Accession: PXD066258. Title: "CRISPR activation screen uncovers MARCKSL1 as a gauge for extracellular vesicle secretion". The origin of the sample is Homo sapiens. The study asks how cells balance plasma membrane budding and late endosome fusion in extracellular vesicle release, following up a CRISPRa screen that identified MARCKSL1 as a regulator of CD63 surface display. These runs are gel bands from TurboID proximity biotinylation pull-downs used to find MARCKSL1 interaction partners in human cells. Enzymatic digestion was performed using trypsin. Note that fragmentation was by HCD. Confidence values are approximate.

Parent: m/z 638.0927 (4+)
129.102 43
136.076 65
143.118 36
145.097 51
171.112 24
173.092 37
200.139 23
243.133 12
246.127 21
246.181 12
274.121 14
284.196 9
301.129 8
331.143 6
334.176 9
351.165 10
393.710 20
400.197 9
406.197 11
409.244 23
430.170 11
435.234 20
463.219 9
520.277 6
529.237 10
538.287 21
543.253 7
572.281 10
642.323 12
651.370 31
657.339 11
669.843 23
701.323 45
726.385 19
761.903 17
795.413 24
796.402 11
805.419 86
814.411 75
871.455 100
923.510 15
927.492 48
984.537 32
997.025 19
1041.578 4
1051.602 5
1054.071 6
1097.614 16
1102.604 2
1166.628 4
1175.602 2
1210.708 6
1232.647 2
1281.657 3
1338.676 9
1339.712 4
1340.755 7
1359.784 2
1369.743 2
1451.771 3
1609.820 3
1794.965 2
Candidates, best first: {"GLLC[Carbamidomethyl]LGNVISALGDDKKGGFVPYR": "secure"}
Modified residues: carbamidomethylation on C4; Formula: C114H185N31O33S; Theoretical neutral mass: 2548.3472 Da; Precursor mass error: -2.1 ppm; Share of listed intensity explained: 33%; Bonds covered: 13 of 23; From protein: Chromosome-associated kinesin KIF4A (KIF4A, O95239); Observed mass: 2548.342 Da; Order not fixed by the main ion series: G1-L2, C4-L5, G6-I9, G18-V21, P22-R24
Peak labels: 136.08 immonium Y, 143.12 a2, 171.11 b2, 284.20 b3, 331.14 internal C[Carbamidomethyl]LG, 435.23 y3, 669.84 y12++, 726.39 y13++, 761.90 y14++, 795.41 y7, 805.42 y15++, 923.51 y8, 997.03 y19++, 1051.60 y9, 1166.63 y10, 1281.66 y11, 1338.68 y12, 1451.77 y13, 1609.82 y15